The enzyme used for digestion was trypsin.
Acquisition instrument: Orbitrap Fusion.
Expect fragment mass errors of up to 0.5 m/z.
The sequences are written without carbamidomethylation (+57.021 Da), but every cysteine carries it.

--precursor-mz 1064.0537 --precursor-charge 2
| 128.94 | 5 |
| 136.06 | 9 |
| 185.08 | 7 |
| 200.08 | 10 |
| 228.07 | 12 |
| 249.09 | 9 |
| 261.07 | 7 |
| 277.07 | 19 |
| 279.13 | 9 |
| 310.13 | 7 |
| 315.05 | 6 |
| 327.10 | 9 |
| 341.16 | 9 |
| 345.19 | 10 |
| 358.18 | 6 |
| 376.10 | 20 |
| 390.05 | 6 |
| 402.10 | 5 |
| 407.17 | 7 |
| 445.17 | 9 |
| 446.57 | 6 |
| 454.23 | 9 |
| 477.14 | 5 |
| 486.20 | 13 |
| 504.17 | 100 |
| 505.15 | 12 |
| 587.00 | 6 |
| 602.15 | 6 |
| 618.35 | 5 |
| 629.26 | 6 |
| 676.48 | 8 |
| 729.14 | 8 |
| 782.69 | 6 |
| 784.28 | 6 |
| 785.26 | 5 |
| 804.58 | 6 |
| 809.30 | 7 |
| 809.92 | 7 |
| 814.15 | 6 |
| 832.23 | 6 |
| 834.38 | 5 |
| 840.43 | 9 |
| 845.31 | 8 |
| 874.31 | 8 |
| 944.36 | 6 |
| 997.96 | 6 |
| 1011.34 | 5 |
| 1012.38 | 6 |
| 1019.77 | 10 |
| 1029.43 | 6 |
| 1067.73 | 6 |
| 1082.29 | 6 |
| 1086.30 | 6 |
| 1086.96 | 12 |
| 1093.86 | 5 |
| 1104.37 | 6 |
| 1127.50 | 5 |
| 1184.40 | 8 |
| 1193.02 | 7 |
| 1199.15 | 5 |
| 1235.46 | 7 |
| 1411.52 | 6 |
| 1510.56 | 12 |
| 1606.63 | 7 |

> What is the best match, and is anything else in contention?
LYINLVEVTAYQTDPPYK
Match confidence: 99%
Also possible: none

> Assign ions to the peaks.
504.17 -> y4 or b4; 277.07 -> b2; 486.20 -> b4-H2O or y4-H2O; 1510.56 -> y13; 249.09 -> a2; 136.06 -> Imm-Y; 845.31 -> b7; 310.13 -> y2; 407.17 -> y3; 602.15 -> y5-NH3; 1411.52 -> y12; 1082.29 -> y9; 944.36 -> b8; 1011.34 -> y8; 128.94 -> y1-H2O

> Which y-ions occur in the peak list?
y2, y3, y8, y9, y12 and y13.

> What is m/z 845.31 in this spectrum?
m/z 845.31 is due to b7, that is, the first 7 residues (LYINLVE), charge 1+.

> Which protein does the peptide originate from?
DUF4382 domain-containing protein (Tery_2785, Q110V8), residues 76 to 93.